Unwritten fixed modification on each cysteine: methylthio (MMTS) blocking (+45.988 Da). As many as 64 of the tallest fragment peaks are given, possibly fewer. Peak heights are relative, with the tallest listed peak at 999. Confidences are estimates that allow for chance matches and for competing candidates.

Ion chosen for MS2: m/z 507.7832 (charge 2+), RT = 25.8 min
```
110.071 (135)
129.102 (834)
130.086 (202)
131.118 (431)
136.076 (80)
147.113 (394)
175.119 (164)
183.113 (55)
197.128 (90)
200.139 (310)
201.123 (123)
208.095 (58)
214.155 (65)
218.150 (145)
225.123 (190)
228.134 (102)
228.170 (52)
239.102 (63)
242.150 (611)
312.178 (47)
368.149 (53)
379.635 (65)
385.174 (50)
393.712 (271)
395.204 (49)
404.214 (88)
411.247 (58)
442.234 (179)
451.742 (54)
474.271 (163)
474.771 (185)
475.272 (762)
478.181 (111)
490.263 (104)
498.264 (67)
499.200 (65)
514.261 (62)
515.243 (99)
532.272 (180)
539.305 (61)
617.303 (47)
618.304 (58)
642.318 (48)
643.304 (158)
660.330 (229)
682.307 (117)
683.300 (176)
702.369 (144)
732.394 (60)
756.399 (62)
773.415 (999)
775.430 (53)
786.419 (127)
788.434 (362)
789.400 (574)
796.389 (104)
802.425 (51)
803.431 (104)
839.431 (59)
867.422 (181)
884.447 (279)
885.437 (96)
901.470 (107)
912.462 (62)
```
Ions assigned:
m/z 773.415: y6
m/z 129.102: y1-H2O
m/z 242.150: b2
m/z 147.113: y1
m/z 884.447: y7-NH3
m/z 660.330: y5
m/z 130.086: y1-NH3
m/z 225.123: b2-NH3
m/z 532.272: y4
m/z 442.234: y7-H2O++
m/z 643.304: y5-NH3
m/z 901.470: y7
m/z 515.243: y4-NH3
m/z 404.214: y3
m/z 498.264: int(QLQQ)
m/z 214.155: a2
m/z 514.261: y4-H2O
m/z 642.318: y5-H2O
Rank 1: LQLQQQEK (very high, 99%)
Mods: none | Formula: C43H75N13O15 | Bond coverage: 6 of 7 | Protein match: Microtubule-actin cross-linking factor 1 (Macf1, D3ZHV2) | Taxon: Rattus norvegicus

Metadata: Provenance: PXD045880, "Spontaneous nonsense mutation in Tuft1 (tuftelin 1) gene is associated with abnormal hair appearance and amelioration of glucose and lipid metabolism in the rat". Material from Rattus norvegicus was analysed. The study asks how a spontaneous nonsense mutation in the Tuft1 gene, found in the BXH6 recombinant inbred rat strain, affects glucose and lipid metabolism. Liver proteomes of four wild-type and four Tuft1 mutant BXH6 rats were compared by label-free DDA proteomics. Protease used: trypsin. Instrument = Orbitrap Exploris 480; fragmentation = HCD.